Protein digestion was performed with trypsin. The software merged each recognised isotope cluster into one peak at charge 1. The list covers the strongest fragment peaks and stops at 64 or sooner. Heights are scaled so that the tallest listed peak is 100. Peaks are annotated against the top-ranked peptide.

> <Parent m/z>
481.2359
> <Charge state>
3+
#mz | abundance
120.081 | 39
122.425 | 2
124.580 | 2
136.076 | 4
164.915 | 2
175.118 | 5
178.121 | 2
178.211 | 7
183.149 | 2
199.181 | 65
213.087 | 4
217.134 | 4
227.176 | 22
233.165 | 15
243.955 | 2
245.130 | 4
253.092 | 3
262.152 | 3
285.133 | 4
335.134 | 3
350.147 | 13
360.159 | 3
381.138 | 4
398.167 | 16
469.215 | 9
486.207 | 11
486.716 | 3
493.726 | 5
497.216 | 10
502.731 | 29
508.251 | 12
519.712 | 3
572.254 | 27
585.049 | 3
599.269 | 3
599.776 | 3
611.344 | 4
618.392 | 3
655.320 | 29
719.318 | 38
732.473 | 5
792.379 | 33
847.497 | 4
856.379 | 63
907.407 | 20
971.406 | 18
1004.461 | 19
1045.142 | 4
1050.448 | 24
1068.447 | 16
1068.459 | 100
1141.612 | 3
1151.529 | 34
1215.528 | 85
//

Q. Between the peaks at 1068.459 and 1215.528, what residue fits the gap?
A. That is a gap of 147.069, so it matches phenylalanine (F) (residue mass 147.068).

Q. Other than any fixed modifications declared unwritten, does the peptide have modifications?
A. Yes. To be listed: oxidation on M9.

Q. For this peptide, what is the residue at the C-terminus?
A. The residue is arginine (R).

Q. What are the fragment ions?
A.
175.118 → y1
262.152 → y2
572.254 → y4
719.318 → y5
360.159 → y5^2+
856.379 → y6
971.406 → y7
486.207 → y7^2+
1068.459 → y8
1215.528 → y9
227.176 → b2
655.320 → y5-CH4SO
792.379 → y6-CH4SO
907.407 → y7-CH4SO
1004.461 → y8-CH4SO
1050.448 → y8-H2O
1151.529 → y9-CH4SO
508.251 → b8-H2O^2+
199.181 → a2
213.087 → int. PD
217.134 → int. FP-CO
245.130 → int. FP
253.092 → int. DH
285.133 → int. HF
350.147 → int. PDH
497.216 → int. FPDH
120.081 → immonium F
136.076 → immonium Y

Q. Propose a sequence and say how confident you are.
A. LLFPDHFYM(ox)SR
Est. probability: 99%

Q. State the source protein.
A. protein-serine/threonine phosphatase (LOC113504717, A0A7E5WQA3, Trichoplusia ni), residues 282 to 292.

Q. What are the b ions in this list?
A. b2.

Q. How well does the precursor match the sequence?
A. Theoretical m/z 481.2359; mass error -0.1 ppm.